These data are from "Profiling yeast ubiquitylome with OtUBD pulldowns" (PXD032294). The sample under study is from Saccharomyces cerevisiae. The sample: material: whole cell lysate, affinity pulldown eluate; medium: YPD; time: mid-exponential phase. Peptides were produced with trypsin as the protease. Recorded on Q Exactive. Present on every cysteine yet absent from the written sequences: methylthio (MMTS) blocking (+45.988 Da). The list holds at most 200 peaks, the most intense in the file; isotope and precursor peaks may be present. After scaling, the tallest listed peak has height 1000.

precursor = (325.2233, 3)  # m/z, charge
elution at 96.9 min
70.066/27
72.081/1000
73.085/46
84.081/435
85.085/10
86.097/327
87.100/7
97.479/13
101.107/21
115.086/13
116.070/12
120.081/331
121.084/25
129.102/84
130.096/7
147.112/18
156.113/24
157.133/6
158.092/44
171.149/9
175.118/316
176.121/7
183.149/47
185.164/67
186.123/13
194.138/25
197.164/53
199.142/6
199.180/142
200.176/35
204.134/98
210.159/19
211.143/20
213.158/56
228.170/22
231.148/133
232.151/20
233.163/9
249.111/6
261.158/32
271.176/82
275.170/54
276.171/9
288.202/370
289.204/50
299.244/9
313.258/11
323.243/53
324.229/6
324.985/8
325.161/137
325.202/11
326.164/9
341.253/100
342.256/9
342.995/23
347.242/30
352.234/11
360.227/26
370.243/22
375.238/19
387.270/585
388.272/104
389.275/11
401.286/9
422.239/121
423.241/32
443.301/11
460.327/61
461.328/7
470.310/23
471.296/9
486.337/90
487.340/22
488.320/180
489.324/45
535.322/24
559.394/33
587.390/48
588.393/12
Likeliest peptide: KVIFVVLR
ID confidence: almost certain, 99%
Mods: none; Chemical formula: C48H84N12O9; Calculated mass: 972.6484 Da; Mass error: -0.4 ppm
Peak labels: 72.081 is imm V; 387.270 is y_3; 84.081 is imm K-NH3; 288.202 is y_2; 120.081 is imm F; 86.097 is imm L/I; 175.118 is y_1; 488.320 is b_4; 388.272 is y_3+i; 341.253 is b_3; 486.337 is y_4; 271.176 is y_2-NH3; 185.164 is VI-CO internal; 460.327 is a_4; 213.158 is VI internal; 323.243 is b_3-H2O; 289.204 is y_2+i; 587.390 is b_5; 73.085 is imm V+i; 489.324 is b_4+i; 158.092 is y_1-NH3; 200.176 is a_2; 559.394 is a_5; 261.158 is IF internal; 360.227 is VIF internal; 194.138 is y_3^2; 121.084 is imm F+i; 470.310 is b_4-H2O; 228.170 is b_2; 487.340 is y_4+i; 370.243 is y_3-NH3; 101.107 is a_1; 211.143 is b_2-NH3; 210.159 is b_2-H2O; 588.393 is b_5+i; 313.258 is a_3; 389.275 is y_3+2i; 85.085 is imm K-NH3+i; 233.163 is IF-CO internal; 171.149 is VV-CO internal; 471.296 is b_4-NH3; 342.256 is b_3+i; 461.328 is a_4+i; 176.121 is y_1+i; 87.100 is imm L/I+i; 199.142 is VV internal